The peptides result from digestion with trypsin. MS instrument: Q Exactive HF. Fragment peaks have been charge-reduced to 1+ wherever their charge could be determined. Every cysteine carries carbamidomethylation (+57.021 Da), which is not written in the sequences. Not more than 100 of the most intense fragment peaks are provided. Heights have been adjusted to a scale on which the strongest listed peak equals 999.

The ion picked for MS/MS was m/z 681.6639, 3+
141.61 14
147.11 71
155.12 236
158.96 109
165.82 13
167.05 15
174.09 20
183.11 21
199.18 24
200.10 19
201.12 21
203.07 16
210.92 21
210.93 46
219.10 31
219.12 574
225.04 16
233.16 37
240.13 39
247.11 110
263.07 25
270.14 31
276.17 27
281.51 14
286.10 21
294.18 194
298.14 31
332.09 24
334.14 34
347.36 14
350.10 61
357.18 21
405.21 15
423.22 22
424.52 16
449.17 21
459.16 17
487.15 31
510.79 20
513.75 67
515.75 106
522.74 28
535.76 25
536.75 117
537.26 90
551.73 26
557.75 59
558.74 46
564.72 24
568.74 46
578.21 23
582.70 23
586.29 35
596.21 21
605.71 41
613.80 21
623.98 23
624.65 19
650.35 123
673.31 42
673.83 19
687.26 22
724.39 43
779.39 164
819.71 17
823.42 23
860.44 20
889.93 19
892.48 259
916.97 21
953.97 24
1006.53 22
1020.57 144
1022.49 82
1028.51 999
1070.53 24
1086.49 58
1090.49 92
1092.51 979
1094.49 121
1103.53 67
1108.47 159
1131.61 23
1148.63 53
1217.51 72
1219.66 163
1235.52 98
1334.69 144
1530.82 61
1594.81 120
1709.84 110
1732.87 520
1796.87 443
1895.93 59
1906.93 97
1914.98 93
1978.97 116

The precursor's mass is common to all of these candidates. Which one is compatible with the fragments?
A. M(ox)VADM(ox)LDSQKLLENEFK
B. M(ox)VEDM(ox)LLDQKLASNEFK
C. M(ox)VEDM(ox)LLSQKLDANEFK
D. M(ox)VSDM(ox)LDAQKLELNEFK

It's D: M(ox)VSDM(ox)LDAQKLELNEFK. Matches (b and y ions) = 12 for A, 7 for B, 7 for C and 21 for D.

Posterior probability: 0.99
Fragment matches: 147.11 y1; 183.11 b2-CH4SO; 219.12 a2; 247.11 b2; 270.14 b3-CH4SO; 276.17 y2-H2O; 294.18 y2; 332.09 internal SDM(ox)-H2O; 334.14 b3; 350.10 internal SDM(ox); 357.18 internal ELN; 405.21 y3-H2O; 423.22 y3; 449.17 b4; 510.79 y8++; 537.26 y4; 596.21 b5; 650.35 y5; 724.39 y12++; 779.39 y6; 889.93 y15-H2O++; 892.48 y7; 1020.57 y8; 1131.61 y9-NH3; 1148.63 y9; 1219.66 y10; 1334.69 y11; 1530.82 y13-CH4SO; 1594.81 y13; 1709.84 y14; 1732.87 y15-CH4SO; 1796.87 y15; 1895.93 y16